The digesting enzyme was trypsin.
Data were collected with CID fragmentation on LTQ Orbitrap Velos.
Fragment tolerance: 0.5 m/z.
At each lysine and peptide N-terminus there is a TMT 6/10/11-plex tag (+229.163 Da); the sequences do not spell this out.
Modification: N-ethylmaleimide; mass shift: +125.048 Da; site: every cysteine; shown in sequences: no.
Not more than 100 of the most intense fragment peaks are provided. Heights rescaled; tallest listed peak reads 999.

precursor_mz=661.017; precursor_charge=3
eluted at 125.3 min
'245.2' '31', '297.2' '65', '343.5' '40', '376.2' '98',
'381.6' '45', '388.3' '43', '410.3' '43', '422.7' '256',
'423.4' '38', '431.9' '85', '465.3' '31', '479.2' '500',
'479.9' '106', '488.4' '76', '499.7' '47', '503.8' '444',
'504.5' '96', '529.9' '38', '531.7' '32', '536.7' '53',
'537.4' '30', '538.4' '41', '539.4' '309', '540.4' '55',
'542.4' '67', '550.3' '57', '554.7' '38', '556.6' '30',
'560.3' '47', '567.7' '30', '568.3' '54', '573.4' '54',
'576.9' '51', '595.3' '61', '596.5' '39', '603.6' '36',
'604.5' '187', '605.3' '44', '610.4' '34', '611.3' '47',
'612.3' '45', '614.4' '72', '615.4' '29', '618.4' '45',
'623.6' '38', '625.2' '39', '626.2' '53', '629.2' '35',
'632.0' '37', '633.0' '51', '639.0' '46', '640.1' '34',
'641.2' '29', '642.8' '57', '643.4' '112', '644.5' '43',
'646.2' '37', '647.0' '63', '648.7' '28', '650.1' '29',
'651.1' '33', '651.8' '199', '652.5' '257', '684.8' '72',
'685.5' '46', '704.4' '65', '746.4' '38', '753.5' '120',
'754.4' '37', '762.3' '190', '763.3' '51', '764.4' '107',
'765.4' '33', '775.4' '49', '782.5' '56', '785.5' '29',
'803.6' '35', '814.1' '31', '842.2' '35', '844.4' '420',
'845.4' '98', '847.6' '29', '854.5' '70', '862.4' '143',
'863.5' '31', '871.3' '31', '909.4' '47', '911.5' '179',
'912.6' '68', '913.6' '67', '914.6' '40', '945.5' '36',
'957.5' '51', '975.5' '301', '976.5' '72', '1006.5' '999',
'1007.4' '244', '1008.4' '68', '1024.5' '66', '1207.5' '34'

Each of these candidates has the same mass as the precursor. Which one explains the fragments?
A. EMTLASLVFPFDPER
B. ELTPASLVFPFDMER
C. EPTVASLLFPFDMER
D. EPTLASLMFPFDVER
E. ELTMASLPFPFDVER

Option E: ELTMASLPFPFDVER. Counting the matched b and y ions gives 10 for A, 4 for B, 3 for C, 5 for D and 13 for E.

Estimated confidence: 99%
Assigned peaks: 762.3 (y6) | 909.4 (y7) | 1006.5 (y8) | 503.8 (y8²⁺) | 573.4 (b3) | 704.4 (b4) | 775.4 (b5) | 862.4 (b6) | 431.9 (b6²⁺) | 975.5 (b7) | 844.4 (b6-H2O) | 479.2 (b7-H2O²⁺) | 763.3 (y6+i) | 845.4 (b6-H2O+i) | 863.5 (b6+i) | 976.5 (b7+i) | 1007.4 (y8+i)